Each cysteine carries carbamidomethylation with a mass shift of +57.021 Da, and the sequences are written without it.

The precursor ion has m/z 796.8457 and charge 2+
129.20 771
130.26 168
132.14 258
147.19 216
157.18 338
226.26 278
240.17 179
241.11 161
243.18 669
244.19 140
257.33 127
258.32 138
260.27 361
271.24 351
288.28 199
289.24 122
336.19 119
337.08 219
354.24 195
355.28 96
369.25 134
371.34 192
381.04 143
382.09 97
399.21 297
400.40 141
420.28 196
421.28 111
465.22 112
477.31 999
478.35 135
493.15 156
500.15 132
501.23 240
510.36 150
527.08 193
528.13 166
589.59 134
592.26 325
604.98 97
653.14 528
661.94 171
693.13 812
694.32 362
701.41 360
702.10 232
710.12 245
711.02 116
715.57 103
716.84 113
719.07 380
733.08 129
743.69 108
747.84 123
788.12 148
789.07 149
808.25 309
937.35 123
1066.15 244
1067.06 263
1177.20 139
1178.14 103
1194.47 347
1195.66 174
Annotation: 129.20 [a2] | 147.19 [y1] | 157.18 [b2] | 243.18 [a3] | 260.27 [y2] | 271.24 [b3] | 371.34 [a4] | 399.21 [b4] | 420.28 [y3] | 477.31 [y4] | 478.35 [y4 M+1] | 510.36 [b5-NH3] | 527.08 [b5] | 592.26 [y5] | 661.94 [y11^2] | 693.13 [y6] | 694.32 [y6 M+1] | 719.07 [y12^2] | 788.12 [prec-H2O^2] | 808.25 [y7] | 937.35 [y8] | 1194.47 [y10] | 1195.66 [y10 M+1]
First choice: GVNQQEEDTN(deam)GCLK
Confidence: near certain
Modifications: deamidation on N10; Elemental formula: C62H101N19O28S; Monoisotopic mass: 1591.6784 Da; Intensity explained: 53%; Bond coverage: 12 of 13; Protein match: Alpha-2-macroglobulin-P (A2m, Q6GQT1); Position in protein: 639-652; Species: Mus musculus; Neutral mass: 1591.677 Da; Stretches of unproven order: G1-V2

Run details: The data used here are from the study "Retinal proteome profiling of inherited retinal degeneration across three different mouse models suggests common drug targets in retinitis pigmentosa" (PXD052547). Sampled organism(s): Mus musculus. The study profiles the retinal proteome of three inherited retinal degeneration mouse models (rd10, RhoP23H/WT and Rpe65 knockout) against age- and sex-matched wild-type mice to find shared disease pathways and drug targets in retinitis pigmentosa. Cohorts were raised at two institutions and measured in three facilities with data-dependent or data-independent acquisition. The runs here are P23H heterozygous retinas from one data-dependent acquisition cohort. Sample conditions: material: retina; genotype: RhoP23H/WT heterozygous; health: retinitis pigmentosa model (autosomal dominant). Peptides were generated by digestion with trypsin. MS2 spectra: HCD, acquired on Orbitrap Fusion Lumos. The fragment scans are low resolution (about ±0.5 m/z).